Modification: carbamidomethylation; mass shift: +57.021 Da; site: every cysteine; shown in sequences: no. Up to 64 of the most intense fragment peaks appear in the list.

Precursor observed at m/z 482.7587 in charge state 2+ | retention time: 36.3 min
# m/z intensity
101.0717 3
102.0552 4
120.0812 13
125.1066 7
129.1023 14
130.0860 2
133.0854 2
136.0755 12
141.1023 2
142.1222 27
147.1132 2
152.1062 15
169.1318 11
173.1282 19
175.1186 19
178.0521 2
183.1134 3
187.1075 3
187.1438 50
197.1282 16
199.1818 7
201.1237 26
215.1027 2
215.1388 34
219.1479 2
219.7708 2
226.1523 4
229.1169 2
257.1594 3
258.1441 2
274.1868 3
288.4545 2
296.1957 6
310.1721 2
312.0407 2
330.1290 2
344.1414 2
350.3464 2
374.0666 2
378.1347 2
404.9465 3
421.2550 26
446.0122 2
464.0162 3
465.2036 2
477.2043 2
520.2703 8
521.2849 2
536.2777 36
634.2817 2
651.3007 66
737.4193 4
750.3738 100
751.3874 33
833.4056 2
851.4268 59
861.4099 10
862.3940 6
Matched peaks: 175.12 [y_1 +R], 274.19 [y_2 +V], 421.26 [y_3 +F], 536.28 [y_4 +D], 651.30 [y_5 +D], 750.37 [y_6 +V], 851.43 [y_7 +T], 215.14 [b_2 +LT], 257.16 [y_2-NH3], 634.28 [y_5-NH3], 833.41 [y_7-H2O], 197.13 [b_2-H2O], 296.20 [b_3-H2O], 187.14 [a_2], 173.13 [internal TV-CO], 183.11 [internal TV-H2O], 187.11 [internal VD-CO], 201.12 [internal TV], 215.10 [internal VD], 330.13 [internal VDD], 120.08 [imm(F)]
Best match: LTVDDFVR
Estimated probability: 0.99
Alternatives: nothing close
Explained intensity: 70%
Bond coverage: 7 of 7
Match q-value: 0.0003
Taxon: Bacillus subtilis
Observed mass: 963.503 Da
Order taken from the database: none

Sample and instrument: The sample derives from Bacillus subtilis. Sample conditions: strain: NCIB3610. Proteolytic enzyme: trypsin. Tandem mass spectra were obtained on Q Exactive.